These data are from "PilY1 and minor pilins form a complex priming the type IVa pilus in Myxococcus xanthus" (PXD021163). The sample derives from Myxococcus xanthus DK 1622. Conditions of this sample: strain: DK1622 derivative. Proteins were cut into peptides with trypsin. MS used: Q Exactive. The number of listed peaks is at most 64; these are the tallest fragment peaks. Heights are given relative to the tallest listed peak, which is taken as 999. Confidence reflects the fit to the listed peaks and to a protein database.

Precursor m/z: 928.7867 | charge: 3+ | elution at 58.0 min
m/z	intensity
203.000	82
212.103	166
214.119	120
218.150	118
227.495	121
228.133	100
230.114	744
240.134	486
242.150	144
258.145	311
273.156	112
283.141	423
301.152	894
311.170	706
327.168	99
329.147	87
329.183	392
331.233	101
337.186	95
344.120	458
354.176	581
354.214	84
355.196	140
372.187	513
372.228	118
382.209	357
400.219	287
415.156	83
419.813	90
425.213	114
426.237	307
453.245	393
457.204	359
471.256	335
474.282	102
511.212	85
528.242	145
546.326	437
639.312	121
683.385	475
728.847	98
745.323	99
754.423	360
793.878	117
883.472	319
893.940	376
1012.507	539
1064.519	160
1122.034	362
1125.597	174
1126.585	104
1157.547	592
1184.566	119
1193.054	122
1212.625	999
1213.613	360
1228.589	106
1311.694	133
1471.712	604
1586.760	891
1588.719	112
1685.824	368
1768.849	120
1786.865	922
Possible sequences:
1. VASAAAADNNITVDC(cam)VSLEEAHSQLAK [0.99]
Modifications: carbamidomethylation on C15 | Theoretical neutral mass: 2783.3396 Da | Backbone bonds with an ion: 20 of 26 | From protein: STAS domain-containing protein (MXAN_0670, Q1DEI5) | Position in protein: 104-130 | Neutral mass: 2783.338 Da | Residues whose order the peaks leave open: V1-S3, N9-I11, S23-Q24, A26-K27
Annotation:
- int. ASA-H2O, 212.103
- int. AAA, 214.119
- y(2), 218.150
- int. NI, 228.133
- int. ASA, 230.114
- b(3)-H2O, 240.134
- int. QL, 242.150
- b(3), 258.145
- int. ASAA, 301.152
- b(4)-H2O, 311.170
- int. AAAD, 329.147
- b(4), 329.183
- y(3), 331.233
- int. DNN, 344.120
- b(5)-H2O, 382.209
- b(5), 400.219
- int. ADNN, 415.156
- b(6)-H2O, 453.245
- int. DNNI, 457.204
- b(6), 471.256
- y(5), 546.326
- b(8)-H2O, 639.312
- y(6), 683.385
- y(7), 754.423
- y(14)(2+), 793.878
- y(8), 883.472
- y(16)(2+), 893.940
- y(9), 1012.507
- y(19)(2+), 1064.519
- y(20)(2+), 1122.034
- y(10), 1125.597
- y(21)(2+), 1157.547
- y(22)-NH3(2+), 1184.566
- y(11), 1212.625
- y(23)(2+), 1228.589
- y(12), 1311.694
- y(13), 1471.712
- y(14), 1586.760
- y(15), 1685.824
- y(16)-H2O, 1768.849
- y(16), 1786.865